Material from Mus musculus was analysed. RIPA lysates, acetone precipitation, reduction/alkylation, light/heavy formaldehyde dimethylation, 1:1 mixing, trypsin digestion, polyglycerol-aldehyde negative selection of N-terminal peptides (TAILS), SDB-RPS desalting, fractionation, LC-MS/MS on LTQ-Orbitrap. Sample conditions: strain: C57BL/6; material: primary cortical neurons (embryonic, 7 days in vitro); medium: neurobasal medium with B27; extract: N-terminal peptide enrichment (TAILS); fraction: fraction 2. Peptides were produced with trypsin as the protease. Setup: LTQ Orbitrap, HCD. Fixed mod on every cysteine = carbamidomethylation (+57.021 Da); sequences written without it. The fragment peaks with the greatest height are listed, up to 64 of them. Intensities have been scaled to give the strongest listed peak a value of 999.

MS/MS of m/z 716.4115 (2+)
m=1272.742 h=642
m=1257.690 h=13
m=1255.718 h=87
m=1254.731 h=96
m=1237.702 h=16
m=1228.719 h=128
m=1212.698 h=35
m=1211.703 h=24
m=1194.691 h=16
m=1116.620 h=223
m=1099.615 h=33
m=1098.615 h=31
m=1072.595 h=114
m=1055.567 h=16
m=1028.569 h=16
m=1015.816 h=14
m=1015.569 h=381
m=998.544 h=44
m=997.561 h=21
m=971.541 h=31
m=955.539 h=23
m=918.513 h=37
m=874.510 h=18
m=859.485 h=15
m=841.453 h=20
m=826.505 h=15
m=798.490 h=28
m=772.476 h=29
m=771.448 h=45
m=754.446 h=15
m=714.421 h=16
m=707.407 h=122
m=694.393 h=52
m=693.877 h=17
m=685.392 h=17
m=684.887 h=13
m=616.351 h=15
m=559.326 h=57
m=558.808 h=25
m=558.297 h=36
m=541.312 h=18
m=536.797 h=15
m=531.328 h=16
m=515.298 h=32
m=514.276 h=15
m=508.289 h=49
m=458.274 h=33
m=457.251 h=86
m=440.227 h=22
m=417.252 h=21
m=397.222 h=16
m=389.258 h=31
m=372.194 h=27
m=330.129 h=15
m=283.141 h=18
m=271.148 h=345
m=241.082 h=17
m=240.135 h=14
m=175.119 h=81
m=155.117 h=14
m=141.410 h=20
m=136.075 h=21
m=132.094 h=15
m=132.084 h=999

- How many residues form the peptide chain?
  12 residues long.

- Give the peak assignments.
  175.119: y1 +R
457.251: y4 +PGQ
558.297: y5 +T
714.421: y6 +K[Dimethyl]
771.448: y7 +G
918.513: y8 +F
1015.569: y9 +P
508.289: y9^2
1116.620: y10 +T
558.808: y10^2
1272.742: y11 +K[Dimethyl]
417.252: b3 +[Dimethyl]-MK[Dimethyl]T
874.510: b7
1257.690: b11
440.227: y4-NH3
997.561: y9-H2O
998.544: y9-NH3
1098.615: y10-H2O
1254.731: y11-H2O
1255.718: y11-NH3
132.084: a1
389.258: a3
707.407: prec-H2O^2
283.141: int PGQ
458.274: int PFGK[Dimethyl]
559.326: int PFGK[Dimethyl]T
1099.615: y10-H2O+i

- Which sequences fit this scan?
  [Dimethyl]-MK[Dimethyl]TPFGK[Dimethyl]TPGQR - strong

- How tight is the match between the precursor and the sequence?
  Since the calculated m/z is 716.4107, the error works out to +1.2 ppm.

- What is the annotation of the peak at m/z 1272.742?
  The peak at m/z 1272.742 belongs to y11, i.e. the last 11 residues (KTPFGKTPGQR), charge 1+.